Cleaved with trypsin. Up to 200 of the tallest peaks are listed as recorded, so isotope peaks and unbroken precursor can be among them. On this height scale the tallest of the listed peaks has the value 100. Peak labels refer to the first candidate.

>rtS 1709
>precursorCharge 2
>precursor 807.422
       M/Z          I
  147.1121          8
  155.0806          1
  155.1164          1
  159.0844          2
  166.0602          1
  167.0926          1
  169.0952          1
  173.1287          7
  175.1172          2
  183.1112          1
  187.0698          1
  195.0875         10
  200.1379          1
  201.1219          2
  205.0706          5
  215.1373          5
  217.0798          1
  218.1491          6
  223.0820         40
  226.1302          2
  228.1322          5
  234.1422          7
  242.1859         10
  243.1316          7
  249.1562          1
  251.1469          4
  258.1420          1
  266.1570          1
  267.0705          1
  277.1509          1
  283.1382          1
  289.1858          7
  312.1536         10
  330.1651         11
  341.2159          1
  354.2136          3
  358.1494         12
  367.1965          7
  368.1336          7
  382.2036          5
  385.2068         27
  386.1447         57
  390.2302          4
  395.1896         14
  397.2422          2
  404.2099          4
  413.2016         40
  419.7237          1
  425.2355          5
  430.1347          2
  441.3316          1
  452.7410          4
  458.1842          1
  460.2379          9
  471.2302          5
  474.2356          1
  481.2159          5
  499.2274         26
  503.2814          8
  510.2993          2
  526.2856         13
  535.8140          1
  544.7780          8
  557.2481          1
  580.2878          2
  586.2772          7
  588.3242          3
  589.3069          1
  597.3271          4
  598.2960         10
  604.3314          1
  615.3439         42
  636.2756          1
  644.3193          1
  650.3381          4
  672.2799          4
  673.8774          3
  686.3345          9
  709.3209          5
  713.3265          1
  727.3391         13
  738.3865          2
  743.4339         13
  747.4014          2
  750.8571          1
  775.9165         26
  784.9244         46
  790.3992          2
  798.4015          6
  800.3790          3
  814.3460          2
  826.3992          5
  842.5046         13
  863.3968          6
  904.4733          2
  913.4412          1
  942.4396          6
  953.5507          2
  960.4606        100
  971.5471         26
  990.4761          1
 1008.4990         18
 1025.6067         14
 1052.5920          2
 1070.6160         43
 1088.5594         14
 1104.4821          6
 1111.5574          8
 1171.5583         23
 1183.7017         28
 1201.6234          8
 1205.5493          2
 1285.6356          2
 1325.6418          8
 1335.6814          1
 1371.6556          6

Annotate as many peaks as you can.
147.1121 is y_1, 218.1491 is y_2, 289.1858 is y_3, 404.2099 is y_4, 503.2814 is y_5, 863.3968 is y_9, 960.4606 is y_10, 1088.5594 is y_11, 544.7780 is y_11²⁺, 1201.6234 is y_12, 413.2016 is b_4, 526.2856 is b_5, 1111.5574 is b_11, 1325.6418 is b_13, 200.1379 is y_2-H2O, 201.1219 is y_2-NH3, 942.4396 is y_10-H2O, 395.1896 is b_4-H2O, 385.2068 is a_4, 458.1842 is int PSTGD

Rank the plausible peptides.
* [-17.0265]-QTSILKPSTGDVDAAK (99%)